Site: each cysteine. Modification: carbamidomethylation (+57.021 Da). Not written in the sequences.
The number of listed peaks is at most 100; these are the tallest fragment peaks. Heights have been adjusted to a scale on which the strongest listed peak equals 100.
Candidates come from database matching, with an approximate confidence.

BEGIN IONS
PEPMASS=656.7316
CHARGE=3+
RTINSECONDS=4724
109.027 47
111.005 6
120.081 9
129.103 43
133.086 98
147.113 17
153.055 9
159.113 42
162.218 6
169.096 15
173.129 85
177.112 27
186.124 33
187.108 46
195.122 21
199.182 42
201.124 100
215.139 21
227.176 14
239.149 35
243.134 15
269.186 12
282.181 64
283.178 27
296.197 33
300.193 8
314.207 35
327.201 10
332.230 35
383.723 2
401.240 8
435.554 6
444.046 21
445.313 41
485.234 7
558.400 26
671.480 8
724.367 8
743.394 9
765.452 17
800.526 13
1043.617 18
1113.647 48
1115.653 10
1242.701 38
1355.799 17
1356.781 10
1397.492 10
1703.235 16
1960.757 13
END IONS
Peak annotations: [(147.113, "y1"), (332.230, "y3"), (445.313, "y4"), (558.400, "y5"), (671.480, "y6"), (800.526, "y7"), (1242.701, "y11"), (1355.799, "y12"), (187.108, "b2"), (300.193, "b3"), (129.103, "y1-H2O"), (169.096, "b2-H2O"), (282.181, "b3-H2O"), (159.113, "a2"), (296.197, "internal SLL-H2O"), (314.207, "internal SLL"), (401.240, "internal SLLS"), (485.234, "internal NQEL")]
Proposed peptide: VSLLSLIEANQELLLGKK
Probability: 99%
Elemental formula: C89H158N22O27 | Error: +3.2 ppm | Bonds covered: 10 of 17 | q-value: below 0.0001 | Order taken from the database: V1-S2, L4-L6, E8-Q11, G16-K17

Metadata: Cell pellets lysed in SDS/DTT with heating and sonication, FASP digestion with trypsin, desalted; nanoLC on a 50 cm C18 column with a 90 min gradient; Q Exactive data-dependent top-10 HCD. Recorded for this sample: material: cell pellet. The proteins had been digested by trypsin. The instrument was Q Exactive.